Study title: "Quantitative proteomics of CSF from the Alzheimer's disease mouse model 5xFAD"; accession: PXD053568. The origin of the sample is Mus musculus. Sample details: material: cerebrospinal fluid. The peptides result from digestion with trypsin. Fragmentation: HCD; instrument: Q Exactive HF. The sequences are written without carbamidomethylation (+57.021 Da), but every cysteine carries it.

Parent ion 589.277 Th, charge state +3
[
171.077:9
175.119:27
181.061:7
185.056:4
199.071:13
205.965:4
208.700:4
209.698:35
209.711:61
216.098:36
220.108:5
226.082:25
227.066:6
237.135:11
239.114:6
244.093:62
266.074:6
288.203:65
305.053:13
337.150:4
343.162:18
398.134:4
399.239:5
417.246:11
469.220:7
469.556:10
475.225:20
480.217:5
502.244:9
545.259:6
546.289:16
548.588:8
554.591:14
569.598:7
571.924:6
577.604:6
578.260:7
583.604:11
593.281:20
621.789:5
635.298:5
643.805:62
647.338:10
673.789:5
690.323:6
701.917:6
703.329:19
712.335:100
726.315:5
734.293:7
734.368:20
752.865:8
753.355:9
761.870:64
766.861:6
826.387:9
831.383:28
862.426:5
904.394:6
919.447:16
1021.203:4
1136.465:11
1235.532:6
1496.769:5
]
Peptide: unknown
Observed mass: 1764.809 Da